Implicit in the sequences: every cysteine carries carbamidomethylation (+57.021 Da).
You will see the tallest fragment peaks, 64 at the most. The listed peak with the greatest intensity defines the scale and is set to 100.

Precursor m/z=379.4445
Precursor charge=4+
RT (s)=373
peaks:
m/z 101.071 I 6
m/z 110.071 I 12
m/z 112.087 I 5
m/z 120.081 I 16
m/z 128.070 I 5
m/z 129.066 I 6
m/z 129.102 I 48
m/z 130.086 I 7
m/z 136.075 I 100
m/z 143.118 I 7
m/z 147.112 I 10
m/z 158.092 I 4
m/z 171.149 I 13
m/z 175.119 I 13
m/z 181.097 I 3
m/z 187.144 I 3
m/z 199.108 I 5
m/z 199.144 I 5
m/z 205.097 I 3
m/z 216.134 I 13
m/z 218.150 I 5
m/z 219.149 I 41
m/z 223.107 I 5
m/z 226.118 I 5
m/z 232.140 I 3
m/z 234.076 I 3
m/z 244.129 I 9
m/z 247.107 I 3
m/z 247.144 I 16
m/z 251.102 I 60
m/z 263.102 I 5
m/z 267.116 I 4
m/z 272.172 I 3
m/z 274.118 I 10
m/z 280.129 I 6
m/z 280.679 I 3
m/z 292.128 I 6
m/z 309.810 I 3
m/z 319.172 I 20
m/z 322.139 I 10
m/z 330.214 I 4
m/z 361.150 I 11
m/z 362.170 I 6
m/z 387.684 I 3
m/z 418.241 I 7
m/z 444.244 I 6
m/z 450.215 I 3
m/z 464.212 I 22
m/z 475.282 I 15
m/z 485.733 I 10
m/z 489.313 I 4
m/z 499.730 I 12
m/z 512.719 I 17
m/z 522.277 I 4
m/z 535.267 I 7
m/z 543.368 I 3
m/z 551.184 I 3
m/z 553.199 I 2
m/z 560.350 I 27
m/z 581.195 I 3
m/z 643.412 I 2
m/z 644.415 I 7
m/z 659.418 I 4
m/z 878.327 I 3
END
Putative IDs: {"RVEHHDH[+15.9949]AVVSGR": 0.75, "RVEHH[+15.9949]DHAVVSGR": 0.15, "something unlisted": 0.10}
Labelled peaks (first sequence): 110.071 Imm-H; 112.087 Imm-R-NH3; 120.081 b2-NH3^2; 158.092 y1-NH3; 175.119 y1; 232.140 y2; 309.810 b7^3; 319.172 y3; 387.684 b6^2; 418.241 y4; 464.212 b7^2; 499.730 b8^2; 522.277 b4

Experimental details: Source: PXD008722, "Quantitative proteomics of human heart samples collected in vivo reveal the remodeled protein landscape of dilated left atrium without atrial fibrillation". Organism: Homo sapiens. Sample details: material: right atrium biopsy; clinical group: mitral valve regurgitation; fraction: 3. The proteins underwent trypsin digestion. Mass spectrometer: Q Exactive. Fragmentation method: HCD.